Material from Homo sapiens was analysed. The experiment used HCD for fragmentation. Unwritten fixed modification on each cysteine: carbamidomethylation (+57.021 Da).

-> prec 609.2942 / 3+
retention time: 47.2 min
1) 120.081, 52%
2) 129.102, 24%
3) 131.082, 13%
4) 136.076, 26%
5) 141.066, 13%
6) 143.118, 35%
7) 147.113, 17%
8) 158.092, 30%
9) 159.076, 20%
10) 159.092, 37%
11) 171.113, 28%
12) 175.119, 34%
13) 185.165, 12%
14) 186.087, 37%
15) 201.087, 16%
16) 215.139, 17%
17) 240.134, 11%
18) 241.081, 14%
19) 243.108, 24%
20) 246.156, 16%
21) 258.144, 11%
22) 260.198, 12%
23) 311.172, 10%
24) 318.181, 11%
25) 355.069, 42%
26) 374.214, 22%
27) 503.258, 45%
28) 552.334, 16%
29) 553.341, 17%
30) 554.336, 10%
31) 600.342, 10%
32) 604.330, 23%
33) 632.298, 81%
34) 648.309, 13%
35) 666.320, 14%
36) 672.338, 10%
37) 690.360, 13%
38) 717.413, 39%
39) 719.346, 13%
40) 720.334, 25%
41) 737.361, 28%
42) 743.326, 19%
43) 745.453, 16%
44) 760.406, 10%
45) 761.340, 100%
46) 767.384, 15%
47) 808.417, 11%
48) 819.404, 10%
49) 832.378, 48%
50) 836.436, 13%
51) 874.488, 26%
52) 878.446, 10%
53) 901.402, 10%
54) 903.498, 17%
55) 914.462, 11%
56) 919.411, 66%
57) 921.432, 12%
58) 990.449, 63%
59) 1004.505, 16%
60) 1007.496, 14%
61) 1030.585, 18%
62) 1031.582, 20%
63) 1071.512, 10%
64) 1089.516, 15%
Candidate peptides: {"VAFFNSAVASAEEEQAR": "high, 99%"}
Modified residues: none | Calculated mass: 1824.8642 Da | Precursor mass error: -1.9 ppm | Share of listed intensity explained: 59% | Neutral mass: 1824.861 Da | Order not shown by the fragments: V1-A2, F4-S6
Labelled peaks:
1) 120.081, 52% "imm(F)"
2) 129.102, 24% "?"
3) 131.082, 13% "int. SA-28"
4) 136.076, 26% "?"
5) 141.066, 13% "int. SA-18"
6) 143.118, 35% "a2"
7) 147.113, 17% "?"
8) 158.092, 30% "y1-17"
9) 159.076, 20% "int. SA"
10) 159.092, 37% "?"
11) 171.113, 28% "b2"
12) 175.119, 34% "y1"
13) 185.165, 12% "?"
14) 186.087, 37% "?"
15) 201.087, 16% "int. AE"
16) 215.139, 17% "?"
17) 240.134, 11% "int. SAV-18"
18) 241.081, 14% "?"
19) 243.108, 24% "?"
20) 246.156, 16% "y2"
21) 258.144, 11% "int. SAV"
22) 260.198, 12% "?"
23) 311.172, 10% "?"
24) 318.181, 11% "b3"
25) 355.069, 42% "?"
26) 374.214, 22% "y3"
27) 503.258, 45% "y4"
28) 552.334, 16% "?"
29) 553.341, 17% "?"
30) 554.336, 10% "?"
31) 600.342, 10% "?"
32) 604.330, 23% "?"
33) 632.298, 81% "y5"
34) 648.309, 13% "b6-18"
35) 666.320, 14% "b6"
36) 672.338, 10% "?"
37) 690.360, 13% "?"
38) 717.413, 39% "?"
39) 719.346, 13% "b7-18"
40) 720.334, 25% "b7-17"
41) 737.361, 28% "b7"
42) 743.326, 19% "y6-18"
43) 745.453, 16% "?"
44) 760.406, 10% "?"
45) 761.340, 100% "y6"
46) 767.384, 15% "?"
47) 808.417, 11% "?"
48) 819.404, 10% "b8-17"
49) 832.378, 48% "y7"
50) 836.436, 13% "b8"
51) 874.488, 26% "?"
52) 878.446, 10% "?"
53) 901.402, 10% "y8-18"
54) 903.498, 17% "?"
55) 914.462, 11% "?"
56) 919.411, 66% "y8"
57) 921.432, 12% "?"
58) 990.449, 63% "y9"
59) 1004.505, 16% "?"
60) 1007.496, 14% "?"
61) 1030.585, 18% "?"
62) 1031.582, 20% "?"
63) 1071.512, 10% "y10-18"
64) 1089.516, 15% "y10"